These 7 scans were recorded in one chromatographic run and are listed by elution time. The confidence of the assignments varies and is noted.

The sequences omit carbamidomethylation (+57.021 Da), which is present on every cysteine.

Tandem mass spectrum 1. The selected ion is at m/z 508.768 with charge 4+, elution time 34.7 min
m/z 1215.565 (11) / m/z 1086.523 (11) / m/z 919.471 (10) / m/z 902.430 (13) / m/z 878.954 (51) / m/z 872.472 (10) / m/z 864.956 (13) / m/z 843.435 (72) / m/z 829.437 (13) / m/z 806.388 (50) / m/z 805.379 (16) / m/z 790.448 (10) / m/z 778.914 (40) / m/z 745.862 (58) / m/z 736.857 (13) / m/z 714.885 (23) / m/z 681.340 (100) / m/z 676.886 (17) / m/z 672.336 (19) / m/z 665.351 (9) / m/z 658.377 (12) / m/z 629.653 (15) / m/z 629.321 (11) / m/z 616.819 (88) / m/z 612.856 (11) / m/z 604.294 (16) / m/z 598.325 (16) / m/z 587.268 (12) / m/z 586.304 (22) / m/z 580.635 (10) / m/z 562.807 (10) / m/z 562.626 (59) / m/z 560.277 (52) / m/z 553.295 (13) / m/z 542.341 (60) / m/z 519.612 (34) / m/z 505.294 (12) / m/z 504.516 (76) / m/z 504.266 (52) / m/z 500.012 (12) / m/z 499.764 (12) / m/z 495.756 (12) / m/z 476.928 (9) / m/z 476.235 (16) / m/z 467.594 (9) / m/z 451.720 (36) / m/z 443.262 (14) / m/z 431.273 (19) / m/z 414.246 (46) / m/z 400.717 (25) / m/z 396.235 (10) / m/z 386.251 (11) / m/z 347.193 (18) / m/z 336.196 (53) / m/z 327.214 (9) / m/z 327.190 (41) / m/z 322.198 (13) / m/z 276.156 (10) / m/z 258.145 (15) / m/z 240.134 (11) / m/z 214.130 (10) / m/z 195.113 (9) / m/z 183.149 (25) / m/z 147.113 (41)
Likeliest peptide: GRLSKEEIERMVQEAEK (99%)
Matched intensity: 74% | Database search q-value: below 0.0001
Peak annotations: y(1) = 147.113, y(2) = 276.156, y(3) = 347.193, y(4) = 476.235, y(5) = 604.294, y(8)++ = 495.756, y(9)++ = 560.277, y(10)++ = 616.819, y(11)++ = 681.340, y(12)++ = 745.862, b(2) = 214.130, b(3) = 327.214, b(4) = 414.246, b(5) = 542.341, b(6)++ = 336.196, b(7)++ = 400.717, b(11)++ = 665.351, b(12)++ = 714.885, b(12)+++ = 476.928, b(13)++ = 778.914, b(13)+++ = 519.612, b(14)++ = 843.435, b(14)+++ = 562.626, b(15)++ = 878.954, b(15)+++ = 586.304, b(16)+++ = 629.321, y(2)-H2O = 258.145, y(5)-NH3 = 587.268, y(11)-H2O++ = 672.336, y(12)-H2O++ = 736.857, b(4)-H2O = 396.235, b(6)-H2O++ = 327.190, a(4) = 386.251, prec-H2O++++ = 504.266, prec-NH3++++ = 504.516, b(16)+++ M+1 = 629.653

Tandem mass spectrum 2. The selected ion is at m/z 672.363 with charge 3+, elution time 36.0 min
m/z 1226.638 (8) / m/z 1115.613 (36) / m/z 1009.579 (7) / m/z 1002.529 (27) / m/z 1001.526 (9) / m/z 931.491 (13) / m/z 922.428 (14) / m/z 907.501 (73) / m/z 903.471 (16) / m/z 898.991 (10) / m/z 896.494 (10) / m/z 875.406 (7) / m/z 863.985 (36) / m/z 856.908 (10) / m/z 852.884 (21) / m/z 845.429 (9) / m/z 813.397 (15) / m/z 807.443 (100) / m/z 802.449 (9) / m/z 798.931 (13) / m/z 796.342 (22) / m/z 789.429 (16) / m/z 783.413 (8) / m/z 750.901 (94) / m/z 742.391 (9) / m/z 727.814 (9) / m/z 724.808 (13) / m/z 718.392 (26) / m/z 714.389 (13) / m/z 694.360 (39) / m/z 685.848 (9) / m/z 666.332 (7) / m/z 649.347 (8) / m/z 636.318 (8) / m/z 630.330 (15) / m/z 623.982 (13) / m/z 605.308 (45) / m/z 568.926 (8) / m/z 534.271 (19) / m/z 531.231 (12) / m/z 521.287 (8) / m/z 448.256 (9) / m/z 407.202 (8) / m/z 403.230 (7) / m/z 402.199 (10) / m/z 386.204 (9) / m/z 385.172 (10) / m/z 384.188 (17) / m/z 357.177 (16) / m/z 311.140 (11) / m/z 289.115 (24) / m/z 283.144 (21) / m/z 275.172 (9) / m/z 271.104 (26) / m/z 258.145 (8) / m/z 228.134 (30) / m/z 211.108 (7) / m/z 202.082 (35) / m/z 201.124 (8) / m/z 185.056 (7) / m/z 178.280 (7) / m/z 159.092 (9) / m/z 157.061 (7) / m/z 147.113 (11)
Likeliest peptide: SNSLLLQREANALAMQQK (99%)
Matched intensity: 64% | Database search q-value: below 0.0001
Peak annotations: y(1) = 147.113, y(2) = 275.172, y(3) = 403.230, y(4) = 534.271, y(5) = 605.308, y(6) = 718.392, y(7) = 789.429, y(8) = 903.471, y(11)++ = 630.330, y(12)++ = 694.360, y(13)++ = 750.901, y(14)++ = 807.443, y(15)++ = 863.985, y(16)++ = 907.501, b(2) = 202.082, b(3) = 289.115, b(4) = 402.199, b(9)++ = 521.287, b(11) = 1226.638, b(12)++ = 649.347, y(2)-NH3 = 258.145, y(3)-NH3 = 386.204, y(12)-NH3++ = 685.848, y(13)-NH3++ = 742.391, y(14)-NH3++ = 798.931, y(16)-NH3++ = 898.991, b(2)-NH3 = 185.056, b(3)-H2O = 271.104, b(4)-H2O = 384.188, b(4)-NH3 = 385.172, b(8)-NH3++ = 448.256, internal SL = 201.124

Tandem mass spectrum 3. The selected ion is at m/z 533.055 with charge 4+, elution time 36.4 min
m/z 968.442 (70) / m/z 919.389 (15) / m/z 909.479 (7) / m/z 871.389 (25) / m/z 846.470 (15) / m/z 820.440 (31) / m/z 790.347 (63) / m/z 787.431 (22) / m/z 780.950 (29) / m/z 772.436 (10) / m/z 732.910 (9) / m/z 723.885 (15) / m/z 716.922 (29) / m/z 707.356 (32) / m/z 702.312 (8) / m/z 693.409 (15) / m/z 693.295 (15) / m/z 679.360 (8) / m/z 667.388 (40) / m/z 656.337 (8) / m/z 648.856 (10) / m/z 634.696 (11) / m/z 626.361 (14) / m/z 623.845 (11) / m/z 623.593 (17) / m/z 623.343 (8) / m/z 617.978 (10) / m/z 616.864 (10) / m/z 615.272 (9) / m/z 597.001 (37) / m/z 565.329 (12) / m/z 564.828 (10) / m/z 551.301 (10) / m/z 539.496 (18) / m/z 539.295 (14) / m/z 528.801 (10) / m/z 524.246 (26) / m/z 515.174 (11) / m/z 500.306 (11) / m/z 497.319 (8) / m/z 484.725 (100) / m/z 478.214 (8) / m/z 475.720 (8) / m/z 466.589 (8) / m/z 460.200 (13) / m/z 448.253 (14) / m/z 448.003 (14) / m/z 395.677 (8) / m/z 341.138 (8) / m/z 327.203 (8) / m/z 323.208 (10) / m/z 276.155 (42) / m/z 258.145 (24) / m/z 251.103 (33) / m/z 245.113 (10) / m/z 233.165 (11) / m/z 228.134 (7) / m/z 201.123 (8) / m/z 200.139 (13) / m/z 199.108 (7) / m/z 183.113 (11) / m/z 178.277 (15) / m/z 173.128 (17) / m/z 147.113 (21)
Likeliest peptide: QVLPMQVTQHARALVNPVK (99%)
Matched intensity: 28% | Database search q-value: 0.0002
Peak annotations: y(1) = 147.113, y(9)+++ = 323.208, y(11)++ = 616.864, y(12)++ = 667.388, y(13)++ = 716.922, y(14)++ = 780.950, y(15)++ = 846.470, y(16)+++ = 597.001, y(16)++++ = 448.003, y(17)+++ = 634.696, b(2) = 228.134, b(14)++ = 787.431, y(14)-NH3++ = 772.436, b(5)-H2O = 551.301, b(6)-H2O = 679.360, a(2) = 200.139, prec-NH3++++ = 528.801, internal LVN = 327.203, y(16)++++ M+1 = 448.253

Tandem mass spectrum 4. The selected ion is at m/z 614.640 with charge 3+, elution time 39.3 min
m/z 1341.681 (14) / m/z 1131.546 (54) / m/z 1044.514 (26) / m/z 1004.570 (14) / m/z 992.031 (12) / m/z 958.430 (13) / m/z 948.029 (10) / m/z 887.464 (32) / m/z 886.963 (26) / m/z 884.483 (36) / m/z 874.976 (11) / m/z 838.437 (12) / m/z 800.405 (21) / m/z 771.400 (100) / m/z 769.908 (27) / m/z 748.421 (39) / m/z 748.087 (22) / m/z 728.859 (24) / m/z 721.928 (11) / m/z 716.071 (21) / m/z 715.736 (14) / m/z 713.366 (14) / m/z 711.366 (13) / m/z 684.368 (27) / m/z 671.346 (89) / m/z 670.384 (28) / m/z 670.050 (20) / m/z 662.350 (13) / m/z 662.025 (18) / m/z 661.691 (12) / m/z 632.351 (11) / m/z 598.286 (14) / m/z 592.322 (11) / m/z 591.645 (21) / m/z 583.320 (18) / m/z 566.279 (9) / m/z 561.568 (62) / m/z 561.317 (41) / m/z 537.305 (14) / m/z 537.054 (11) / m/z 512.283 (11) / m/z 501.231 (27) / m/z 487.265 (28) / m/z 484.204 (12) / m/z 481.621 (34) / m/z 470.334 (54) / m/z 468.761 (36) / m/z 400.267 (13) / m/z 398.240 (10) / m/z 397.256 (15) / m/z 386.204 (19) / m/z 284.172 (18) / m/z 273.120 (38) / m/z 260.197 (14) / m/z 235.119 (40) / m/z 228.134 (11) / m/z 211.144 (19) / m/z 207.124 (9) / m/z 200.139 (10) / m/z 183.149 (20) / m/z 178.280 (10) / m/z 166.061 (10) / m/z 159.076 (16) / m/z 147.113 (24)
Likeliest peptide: TGNLDPLSCISTADLHK (99%)
Matched intensity: 46% | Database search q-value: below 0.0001
Peak annotations: y(1) = 147.113, y(2) = 284.172, y(3) = 397.256, y(4) = 512.283, y(5) = 583.320, y(6) = 684.368, y(7) = 771.400, y(8) = 884.483, y(9) = 1044.514, y(10) = 1131.546, y(10)++ = 566.279, y(12) = 1341.681, y(12)++ = 671.346, y(13)++ = 728.859, b(2) = 159.076, b(3) = 273.120, b(4) = 386.204, b(5) = 501.231, b(6) = 598.286, b(7) = 711.366, b(9) = 958.430, b(5)-NH3 = 484.204, internal PL-CO = 183.149, internal NL-CO = 200.139, internal PL = 211.144, internal NL = 228.134

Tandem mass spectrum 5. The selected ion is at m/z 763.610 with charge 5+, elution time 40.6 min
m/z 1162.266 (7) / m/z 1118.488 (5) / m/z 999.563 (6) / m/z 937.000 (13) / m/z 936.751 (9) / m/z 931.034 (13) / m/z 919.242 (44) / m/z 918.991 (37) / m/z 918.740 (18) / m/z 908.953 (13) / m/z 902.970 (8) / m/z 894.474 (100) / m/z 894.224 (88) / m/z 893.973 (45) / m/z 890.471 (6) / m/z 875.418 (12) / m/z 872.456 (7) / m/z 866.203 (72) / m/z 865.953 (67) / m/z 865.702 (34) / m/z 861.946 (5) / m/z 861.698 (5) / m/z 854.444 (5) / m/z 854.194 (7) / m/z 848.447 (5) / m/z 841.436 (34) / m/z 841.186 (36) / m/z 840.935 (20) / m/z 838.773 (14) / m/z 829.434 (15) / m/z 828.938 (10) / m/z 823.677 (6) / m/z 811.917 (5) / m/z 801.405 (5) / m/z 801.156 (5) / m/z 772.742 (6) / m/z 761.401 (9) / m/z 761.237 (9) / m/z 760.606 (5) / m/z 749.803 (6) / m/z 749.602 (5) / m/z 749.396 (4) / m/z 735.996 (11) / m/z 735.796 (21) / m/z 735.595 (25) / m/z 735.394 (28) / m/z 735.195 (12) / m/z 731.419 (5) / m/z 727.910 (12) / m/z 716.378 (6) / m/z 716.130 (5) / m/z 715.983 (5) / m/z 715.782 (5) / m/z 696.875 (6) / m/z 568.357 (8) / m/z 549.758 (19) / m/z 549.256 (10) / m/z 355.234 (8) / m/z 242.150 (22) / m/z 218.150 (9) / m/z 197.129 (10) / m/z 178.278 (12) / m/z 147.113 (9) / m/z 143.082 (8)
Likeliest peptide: AAVLVANTVDREGRPVLVHCSDGWDRTPQIVALAK (90%)
Matched intensity: 19% | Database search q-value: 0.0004
Peak annotations: y(1) = 147.113, y(2) = 218.150, y(13)++ = 727.910, y(15)++ = 828.938, y(16)++ = 908.953, y(33)^5 = 735.195, b(2) = 143.082, b(3) = 242.150, b(4) = 355.234, b(18)++ = 931.034, b(19)++ = 999.563, y(33)^5 M+1 = 735.394, y(33)^5 M+2 = 735.595, y(33)^5 M+3 = 735.796, y(15)++ M+1 = 829.434

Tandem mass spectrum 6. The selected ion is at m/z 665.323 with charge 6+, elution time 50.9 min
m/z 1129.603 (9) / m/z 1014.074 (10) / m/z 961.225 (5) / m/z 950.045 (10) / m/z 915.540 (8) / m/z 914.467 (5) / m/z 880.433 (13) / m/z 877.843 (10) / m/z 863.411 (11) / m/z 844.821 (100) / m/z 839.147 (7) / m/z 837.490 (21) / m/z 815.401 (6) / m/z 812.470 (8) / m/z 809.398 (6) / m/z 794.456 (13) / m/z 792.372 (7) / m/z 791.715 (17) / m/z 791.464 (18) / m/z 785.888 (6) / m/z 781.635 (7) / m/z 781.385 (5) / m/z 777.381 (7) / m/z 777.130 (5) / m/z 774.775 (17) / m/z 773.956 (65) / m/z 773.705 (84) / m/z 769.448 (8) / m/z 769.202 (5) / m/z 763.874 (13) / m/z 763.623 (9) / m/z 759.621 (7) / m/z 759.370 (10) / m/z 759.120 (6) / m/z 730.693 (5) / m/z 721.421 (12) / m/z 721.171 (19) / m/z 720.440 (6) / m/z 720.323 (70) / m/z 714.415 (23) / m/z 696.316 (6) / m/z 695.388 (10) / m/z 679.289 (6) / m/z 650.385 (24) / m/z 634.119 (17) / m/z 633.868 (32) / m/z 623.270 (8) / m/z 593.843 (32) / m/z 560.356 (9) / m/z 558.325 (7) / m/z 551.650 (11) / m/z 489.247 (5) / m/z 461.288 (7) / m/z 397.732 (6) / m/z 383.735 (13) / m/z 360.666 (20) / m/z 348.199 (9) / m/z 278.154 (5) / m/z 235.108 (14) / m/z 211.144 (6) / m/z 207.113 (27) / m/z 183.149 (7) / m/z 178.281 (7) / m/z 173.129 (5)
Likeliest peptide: QGMHELLAPIVFVLHCDHQAFLHASESAQPSEEMK (60%)
Peak annotations: y(2) = 278.154, y(5) = 623.270, y(6) = 720.323, y(6)++ = 360.666, b(6) = 696.316, b(7) = 809.398, b(8) = 880.433, b(9)++ = 489.247, b(21)+++ = 815.401, b(6)-NH3 = 679.289, b(7)-NH3 = 792.372, b(8)-NH3 = 863.411, b(16)-H2O++ = 914.467

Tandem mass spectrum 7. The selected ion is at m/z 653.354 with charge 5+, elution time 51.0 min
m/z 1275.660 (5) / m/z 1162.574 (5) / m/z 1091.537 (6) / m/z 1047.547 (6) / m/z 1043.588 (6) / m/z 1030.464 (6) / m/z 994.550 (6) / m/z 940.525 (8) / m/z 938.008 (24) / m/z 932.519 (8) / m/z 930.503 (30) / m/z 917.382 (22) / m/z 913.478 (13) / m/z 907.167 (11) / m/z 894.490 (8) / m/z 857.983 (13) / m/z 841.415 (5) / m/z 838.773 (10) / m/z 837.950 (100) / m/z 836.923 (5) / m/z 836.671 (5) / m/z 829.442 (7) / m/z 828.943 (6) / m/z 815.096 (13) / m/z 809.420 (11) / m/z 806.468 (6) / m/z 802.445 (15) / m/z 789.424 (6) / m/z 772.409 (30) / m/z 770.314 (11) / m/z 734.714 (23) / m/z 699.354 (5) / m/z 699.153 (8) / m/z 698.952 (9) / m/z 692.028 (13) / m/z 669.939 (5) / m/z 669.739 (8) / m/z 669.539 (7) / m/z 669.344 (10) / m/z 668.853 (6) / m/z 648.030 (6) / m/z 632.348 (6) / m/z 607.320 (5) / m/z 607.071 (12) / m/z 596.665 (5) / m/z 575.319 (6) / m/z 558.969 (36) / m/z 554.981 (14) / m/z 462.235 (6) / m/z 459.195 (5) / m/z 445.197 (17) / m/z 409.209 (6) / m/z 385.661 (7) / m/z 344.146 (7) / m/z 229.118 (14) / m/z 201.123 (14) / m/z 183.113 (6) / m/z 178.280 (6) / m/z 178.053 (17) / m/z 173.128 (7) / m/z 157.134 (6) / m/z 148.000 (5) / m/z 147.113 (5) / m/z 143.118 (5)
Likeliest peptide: LDDTVYLRDIALSLPQLPRELPSSHTNAK (90%)
Matched intensity: 40% | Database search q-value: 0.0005
Peak annotations: y(1) = 147.113, y(8) = 841.415, y(12)++ = 668.853, y(14)++ = 789.424, y(15)++ = 837.950, y(15)+++ = 558.969, y(16)++ = 894.490, y(16)+++ = 596.665, y(17)++ = 938.008, y(18)++ = 994.550, y(24)+++ = 907.167, b(2) = 229.118, b(3) = 344.146, b(4) = 445.197, b(9) = 1091.537, b(11) = 1275.660, y(15)-H2O++ = 828.943, y(15)-NH3++ = 829.442, a(2) = 201.123

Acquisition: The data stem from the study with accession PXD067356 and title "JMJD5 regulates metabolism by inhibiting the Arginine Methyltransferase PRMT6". The study's record names Homo sapiens and Mus musculus. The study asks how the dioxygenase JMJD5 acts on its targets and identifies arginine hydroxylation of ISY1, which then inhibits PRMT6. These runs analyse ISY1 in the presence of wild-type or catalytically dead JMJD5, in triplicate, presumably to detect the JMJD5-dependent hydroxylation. Recorded for this sample: genotype: JMJD5 catalytically dead mutant. The enzyme used for digestion was trypsin. Precursors were fragmented using HCD; instrument: Orbitrap Fusion Lumos.